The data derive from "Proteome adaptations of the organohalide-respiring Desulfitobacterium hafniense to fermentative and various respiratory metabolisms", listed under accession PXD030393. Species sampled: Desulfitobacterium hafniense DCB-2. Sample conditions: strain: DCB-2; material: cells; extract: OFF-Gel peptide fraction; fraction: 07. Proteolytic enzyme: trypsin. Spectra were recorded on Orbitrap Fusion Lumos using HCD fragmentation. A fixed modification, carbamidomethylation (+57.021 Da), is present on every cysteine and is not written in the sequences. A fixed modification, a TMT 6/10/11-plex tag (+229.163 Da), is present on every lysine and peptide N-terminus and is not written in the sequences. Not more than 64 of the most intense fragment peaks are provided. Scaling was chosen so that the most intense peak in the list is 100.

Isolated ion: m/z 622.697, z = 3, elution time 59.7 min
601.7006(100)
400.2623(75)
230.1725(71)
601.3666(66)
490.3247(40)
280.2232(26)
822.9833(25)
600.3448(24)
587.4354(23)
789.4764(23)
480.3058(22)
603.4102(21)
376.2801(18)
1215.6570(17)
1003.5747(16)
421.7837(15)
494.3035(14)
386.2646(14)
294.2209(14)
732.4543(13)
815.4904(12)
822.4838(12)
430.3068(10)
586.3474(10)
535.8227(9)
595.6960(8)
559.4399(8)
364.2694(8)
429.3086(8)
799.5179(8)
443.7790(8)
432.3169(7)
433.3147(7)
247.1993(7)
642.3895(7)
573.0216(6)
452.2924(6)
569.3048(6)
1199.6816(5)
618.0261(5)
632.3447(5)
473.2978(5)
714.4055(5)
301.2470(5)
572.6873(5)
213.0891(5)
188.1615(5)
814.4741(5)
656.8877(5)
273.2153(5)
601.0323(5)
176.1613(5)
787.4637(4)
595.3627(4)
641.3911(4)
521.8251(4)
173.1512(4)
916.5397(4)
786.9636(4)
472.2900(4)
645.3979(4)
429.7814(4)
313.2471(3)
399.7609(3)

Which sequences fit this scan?
KPDSTM(ox)EINK 0.99

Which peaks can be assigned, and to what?
intact tag 230.17; b1++ 294.22; y1+ 376.28; b3++ 400.26; b4++ 443.78; y2-NH3+ 473.30; y2+ 490.32; b5++ 494.30; a1+ 559.44; b1+ 587.44; prec-CH4SO+++ 601.37; prec-CH4SO+++ isotope 601.70; y3+ 603.41; b7++ 632.34; y4+ 732.45; b3+ 799.52; y5-CH4SO+ 815.49; y6-CH4SO+ 916.54; y7-CH4SO+ 1003.57; b7-CH4SO+ 1199.68; y9-CH4SO+ 1215.66

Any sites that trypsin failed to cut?
There are none.

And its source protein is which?
Ig domain protein group 2 domain protein (Dhaf_4476, B8FWI0), residues 112 to 121.

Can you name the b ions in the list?
b1, b3, b4, b5 and b7.

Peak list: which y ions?
y1, y2, y3 and y4.